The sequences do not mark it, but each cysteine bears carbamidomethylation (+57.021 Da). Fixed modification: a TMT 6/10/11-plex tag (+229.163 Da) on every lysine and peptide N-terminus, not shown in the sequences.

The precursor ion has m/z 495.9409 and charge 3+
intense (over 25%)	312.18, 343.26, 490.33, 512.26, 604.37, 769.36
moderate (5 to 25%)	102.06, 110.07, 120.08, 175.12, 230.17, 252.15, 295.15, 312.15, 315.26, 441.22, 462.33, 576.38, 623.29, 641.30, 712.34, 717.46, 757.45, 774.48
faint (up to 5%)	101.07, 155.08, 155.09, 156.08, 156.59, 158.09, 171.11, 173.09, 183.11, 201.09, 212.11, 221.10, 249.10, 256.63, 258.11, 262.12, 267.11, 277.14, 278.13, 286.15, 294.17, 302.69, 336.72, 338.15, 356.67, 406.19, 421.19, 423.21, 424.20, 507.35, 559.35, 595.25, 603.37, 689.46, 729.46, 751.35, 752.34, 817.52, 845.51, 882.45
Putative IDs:
1. LFNLGAEAEHR (prob. 99%)
Modifications: only the fixed ones; Molecular formula: C63[13C]4H105N18[15N]O19; Monoisotopic mass: 1484.7939 Da; Cleavages seen: 10 of 10; Source protein: Ribosomal RNA small subunit methyltransferase G (rsmG, Q24MA0); Position in protein: 201-211; Species: Desulfitobacterium hafniense; Stretches of unproven order: none
Matched peaks: y1 +R (175.12); y2 +H (312.18); y2(2+) (156.59); y3 +E (441.22); y4 +A (512.26); y4(2+) (256.63); y5 +E (641.30); y6 +A (712.34); y6(2+) (356.67); y7 +G (769.36); y8 +L (882.45); b1 +L (343.26); b2 +F (490.33); b3 +N (604.37); b4 +L (717.46); b5 +G (774.48); b6 +A (845.51); y1-NH3 (158.09); y2-H2O (294.17); y2-NH3 (295.15); y3-H2O (423.21); y3-NH3 (424.20); y3-H2O(2+) (212.11); y5-H2O (623.29); y5-H2O(2+) (312.15); y7-H2O (751.35); y7-NH3 (752.34); b5-NH3 (757.45); a1 (315.26); a2 (462.33); a3 (576.38); a4 (689.46); a6 (817.52); int(LG) (171.11); int(AE-CO) (173.09); int(AE) (201.09); int(EH-H2O) (249.10); int(GAE) (258.11); int(FN) (262.12); int(EH) (267.11); int(AEH) (338.15); Imm-E (102.06); Imm-H (110.07); Imm-F (120.08); cleaved tag (230.17)

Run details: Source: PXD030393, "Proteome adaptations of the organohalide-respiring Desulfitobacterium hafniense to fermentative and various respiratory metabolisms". Species: Desulfitobacterium hafniense DCB-2. The sample: strain: DCB-2; material: cells; extract: OFF-Gel peptide fraction; fraction: 06. Digestion protease: trypsin. Instrument used: Orbitrap Fusion Lumos. Fragmentation used: HCD.